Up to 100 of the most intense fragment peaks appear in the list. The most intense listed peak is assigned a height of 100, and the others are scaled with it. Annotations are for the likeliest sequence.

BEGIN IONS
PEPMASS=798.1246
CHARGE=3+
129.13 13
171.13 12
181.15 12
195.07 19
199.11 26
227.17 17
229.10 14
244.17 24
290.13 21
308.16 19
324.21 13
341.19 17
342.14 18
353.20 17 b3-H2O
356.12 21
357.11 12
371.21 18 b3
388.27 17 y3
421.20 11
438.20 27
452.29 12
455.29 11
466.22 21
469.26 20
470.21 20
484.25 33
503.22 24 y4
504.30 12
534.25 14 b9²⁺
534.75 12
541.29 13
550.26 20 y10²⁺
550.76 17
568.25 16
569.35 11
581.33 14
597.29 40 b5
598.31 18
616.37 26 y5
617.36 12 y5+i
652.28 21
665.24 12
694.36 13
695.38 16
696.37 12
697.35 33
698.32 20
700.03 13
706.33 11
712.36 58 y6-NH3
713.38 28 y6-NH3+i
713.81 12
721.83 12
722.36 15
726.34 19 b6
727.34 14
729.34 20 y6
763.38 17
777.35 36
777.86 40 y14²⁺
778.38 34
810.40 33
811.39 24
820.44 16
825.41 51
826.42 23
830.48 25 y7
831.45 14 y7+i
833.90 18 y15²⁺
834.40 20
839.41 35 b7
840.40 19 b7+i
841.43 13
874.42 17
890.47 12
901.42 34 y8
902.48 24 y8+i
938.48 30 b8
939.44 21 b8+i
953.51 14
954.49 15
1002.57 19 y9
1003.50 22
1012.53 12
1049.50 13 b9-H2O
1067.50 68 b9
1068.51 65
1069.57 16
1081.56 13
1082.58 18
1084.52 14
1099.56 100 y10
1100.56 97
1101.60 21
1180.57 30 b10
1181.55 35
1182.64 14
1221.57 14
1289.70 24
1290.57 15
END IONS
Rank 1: IEKPEEIVEIIPTATLIDIQK (confident)
Modifications: none
Formula: C109H186N24O35
Calculated monoisotopic mass: 2391.3512 Da
Mass error: +0.3 ppm
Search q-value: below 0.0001
Organism: Trichodesmium erythraeum

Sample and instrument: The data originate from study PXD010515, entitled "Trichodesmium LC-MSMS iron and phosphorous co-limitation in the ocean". The sample was obtained from Trichodesmium erythraeum IMS101. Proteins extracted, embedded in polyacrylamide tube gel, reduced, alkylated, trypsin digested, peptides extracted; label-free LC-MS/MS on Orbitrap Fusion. The sample: strain: IMS101. Digestion: trypsin. Instrument = Orbitrap Fusion. Low-resolution MS/MS; allow 0.5 m/z on fragment masses.